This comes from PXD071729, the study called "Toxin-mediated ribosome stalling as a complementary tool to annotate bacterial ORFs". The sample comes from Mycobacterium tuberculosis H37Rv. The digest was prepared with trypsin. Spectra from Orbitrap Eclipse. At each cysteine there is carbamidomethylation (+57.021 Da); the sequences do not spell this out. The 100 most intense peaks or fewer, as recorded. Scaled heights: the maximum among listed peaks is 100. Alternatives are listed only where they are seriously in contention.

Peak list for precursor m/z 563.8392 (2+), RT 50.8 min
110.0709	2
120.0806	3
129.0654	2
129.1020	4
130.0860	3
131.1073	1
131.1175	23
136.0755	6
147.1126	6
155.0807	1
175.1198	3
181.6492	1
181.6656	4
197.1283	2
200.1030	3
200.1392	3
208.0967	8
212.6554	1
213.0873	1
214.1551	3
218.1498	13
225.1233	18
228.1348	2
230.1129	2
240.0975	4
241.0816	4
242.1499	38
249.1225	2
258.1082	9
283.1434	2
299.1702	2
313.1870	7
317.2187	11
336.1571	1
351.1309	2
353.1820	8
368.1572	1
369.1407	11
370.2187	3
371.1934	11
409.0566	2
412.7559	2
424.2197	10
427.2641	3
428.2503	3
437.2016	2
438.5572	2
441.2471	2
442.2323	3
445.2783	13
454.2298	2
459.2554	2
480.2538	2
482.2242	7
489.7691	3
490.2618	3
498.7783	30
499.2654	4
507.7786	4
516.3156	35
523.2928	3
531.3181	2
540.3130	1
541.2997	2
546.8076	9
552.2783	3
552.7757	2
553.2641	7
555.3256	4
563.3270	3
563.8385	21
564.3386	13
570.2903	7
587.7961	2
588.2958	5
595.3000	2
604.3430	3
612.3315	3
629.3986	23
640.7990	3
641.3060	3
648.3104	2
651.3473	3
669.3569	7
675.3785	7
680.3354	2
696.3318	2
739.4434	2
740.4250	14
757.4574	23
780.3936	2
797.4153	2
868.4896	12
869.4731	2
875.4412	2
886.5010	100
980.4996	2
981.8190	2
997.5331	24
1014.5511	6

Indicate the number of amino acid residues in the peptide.
It has 10 residues.

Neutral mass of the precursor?
From (m/z − 1.00728) × 2 we get 1125.664 Da.

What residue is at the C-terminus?
R = arginine.

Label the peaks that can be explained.
242.1499 (b3), 563.8385 (parent++), 564.3386 (parent++ isotope), 424.2197 (b5-NH3), 553.2641 (b6-NH3), 313.1870 (b4), 570.2903 (b6), 555.3256 (parent-NH3++), 552.2783 (b6-H2O), 214.1551 (a3), 175.1198 (y1), 441.2471 (b5)

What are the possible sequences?
LGAAQERLLR - 0.95
Probable co-eluting peptide: LQEQLAQVAK (2+), giving 147.1126 (y1), 218.1498 (y2), 317.2187 (y3), 371.1934 (b3), 445.2783 (y4), 516.3156 (y5), 629.3986 (y6), 757.4574 (y7), 886.5010 (y8)